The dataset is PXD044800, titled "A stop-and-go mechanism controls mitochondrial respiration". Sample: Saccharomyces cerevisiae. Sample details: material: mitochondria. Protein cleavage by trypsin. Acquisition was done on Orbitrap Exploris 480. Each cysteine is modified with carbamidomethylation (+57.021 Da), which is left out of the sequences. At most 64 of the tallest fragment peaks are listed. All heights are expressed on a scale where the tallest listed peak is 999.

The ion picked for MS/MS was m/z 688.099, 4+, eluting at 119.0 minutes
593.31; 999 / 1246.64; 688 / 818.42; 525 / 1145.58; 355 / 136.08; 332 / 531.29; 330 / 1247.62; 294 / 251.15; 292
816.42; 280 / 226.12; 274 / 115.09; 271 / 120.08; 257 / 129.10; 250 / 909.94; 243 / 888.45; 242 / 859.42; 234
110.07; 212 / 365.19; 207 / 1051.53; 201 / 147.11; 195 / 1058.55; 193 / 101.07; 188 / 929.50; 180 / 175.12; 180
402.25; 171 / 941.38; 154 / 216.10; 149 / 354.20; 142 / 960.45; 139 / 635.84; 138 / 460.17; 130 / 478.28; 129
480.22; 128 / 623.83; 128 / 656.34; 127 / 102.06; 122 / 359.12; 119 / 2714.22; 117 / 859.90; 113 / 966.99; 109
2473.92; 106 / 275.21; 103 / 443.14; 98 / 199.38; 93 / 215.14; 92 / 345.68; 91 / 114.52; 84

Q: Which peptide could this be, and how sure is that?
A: LHNIDPQLTNDEITSELSQYYKK
Confidence: very strong, 99%

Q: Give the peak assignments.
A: {"147.11": "y1", "275.21": "y2", "816.42": "y6", "929.50": "y7", "1058.55": "y8", "1145.58": "y9", "1246.64": "y10", "623.83": "y10^2+", "859.42": "y14^2+", "909.94": "y15^2+", "251.15": "b2", "365.19": "b3", "478.28": "b4", "593.31": "b5", "345.68": "b6^2+", "818.42": "b7", "129.10": "y1-H2O", "215.14": "internal-LT", "216.10": "internal-TN", "226.12": "internal-PQ", "359.12": "internal-NDE", "480.22": "internal-HNID", "101.07": "imm. Q", "102.06": "imm. E", "110.07": "imm. H", "136.08": "imm. Y"}

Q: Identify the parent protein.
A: Small ribosomal subunit protein uS9m (MRPS9, P38120), residues 113 to 135.

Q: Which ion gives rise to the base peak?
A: For m/z 593.31, the assignment is b5: the first 5 residues (LHNID), charge 1+.